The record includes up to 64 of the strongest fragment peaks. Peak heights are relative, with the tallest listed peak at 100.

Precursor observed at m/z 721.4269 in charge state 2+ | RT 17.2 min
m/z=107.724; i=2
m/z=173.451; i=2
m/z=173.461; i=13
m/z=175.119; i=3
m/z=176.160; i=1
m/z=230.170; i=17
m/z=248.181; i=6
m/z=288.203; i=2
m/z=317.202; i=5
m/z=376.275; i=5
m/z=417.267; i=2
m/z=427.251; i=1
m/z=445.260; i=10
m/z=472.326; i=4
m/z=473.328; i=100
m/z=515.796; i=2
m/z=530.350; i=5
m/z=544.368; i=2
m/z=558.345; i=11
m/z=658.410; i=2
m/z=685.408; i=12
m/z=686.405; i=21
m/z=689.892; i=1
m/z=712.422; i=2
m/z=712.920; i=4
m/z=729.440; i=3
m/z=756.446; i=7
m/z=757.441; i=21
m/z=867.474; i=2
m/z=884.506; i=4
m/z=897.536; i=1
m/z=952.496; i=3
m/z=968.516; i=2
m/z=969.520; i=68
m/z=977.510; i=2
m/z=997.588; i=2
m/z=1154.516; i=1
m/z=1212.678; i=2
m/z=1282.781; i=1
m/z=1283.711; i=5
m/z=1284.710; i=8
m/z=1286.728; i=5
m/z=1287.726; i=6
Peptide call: [TMT6plex]-SQIQAPN[Deamidated]PK[TMT6plex] (very high)
Formula: C58[13C]8H110N14[15N]2O19
Monoisotopic mass: 1440.8342 Da
Matched intensity: 80%
Species: Homo sapiens
Neutral mass: 1440.839 Da
Identified fragments: 230.170 -> whole tag; 317.202 -> b1; 376.275 -> y1; 417.267 -> a2; 427.251 -> b2-18; 445.260 -> b2; 473.328 -> y2; 530.350 -> a3; 558.345 -> b3; 658.410 -> a4; 685.408 -> y4; 686.405 -> b4; 712.422 -> precursor-18(2+); 729.440 -> a5; 756.446 -> y5; 757.441 -> b5; 867.474 -> y6-17; 884.506 -> y6; 952.496 -> b7-17; 969.520 -> b7; 997.588 -> y7

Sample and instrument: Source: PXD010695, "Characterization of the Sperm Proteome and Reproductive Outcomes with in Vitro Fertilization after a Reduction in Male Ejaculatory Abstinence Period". The sample was obtained from Homo sapiens. Proteolysis was carried out with trypsin. Instrument and fragmentation method: Orbitrap Fusion, HCD.